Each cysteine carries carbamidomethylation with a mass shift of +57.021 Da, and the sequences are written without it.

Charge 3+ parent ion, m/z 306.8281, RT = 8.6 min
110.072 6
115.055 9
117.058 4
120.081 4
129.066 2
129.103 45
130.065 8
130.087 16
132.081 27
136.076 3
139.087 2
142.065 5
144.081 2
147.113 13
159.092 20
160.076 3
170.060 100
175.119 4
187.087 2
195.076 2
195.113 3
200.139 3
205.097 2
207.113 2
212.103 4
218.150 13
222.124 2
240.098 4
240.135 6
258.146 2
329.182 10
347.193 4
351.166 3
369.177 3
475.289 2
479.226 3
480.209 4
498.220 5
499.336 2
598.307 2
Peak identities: {"y1 +K": 147.113, "y2 +A": 218.150, "y3 +E": 347.193, "y4 +K": 475.289, "b5 2+": 351.166, "y1-H2O": 129.103, "y1-NH3": 130.087, "y2-H2O": 200.139, "y3-H2O": 329.182, "imm(W)": 159.092}
Peptide matches:
#1 WQEKEAK [98%]
Modified residues: none; Formula: C41H63N11O13; Precursor mass error: +1.9 ppm; Intensity explained: 36%; Backbone bonds with an ion: 4 of 6; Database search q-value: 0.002; Source protein: Indolethylamine N-methyltransferase (Inmt, P40936); Species: Mus musculus

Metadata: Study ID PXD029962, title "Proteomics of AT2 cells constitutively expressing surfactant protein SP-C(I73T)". Sample species: Mus musculus. The sample: strain: C57BL/6J; material: isolated lung alveolar type 2 cells; genotype: Sftpc I73T knock-in (I73T/CreERT). The protein sample was treated with trypsin for digestion. Acquisition details: instrument Q Exactive HF, fragmentation HCD.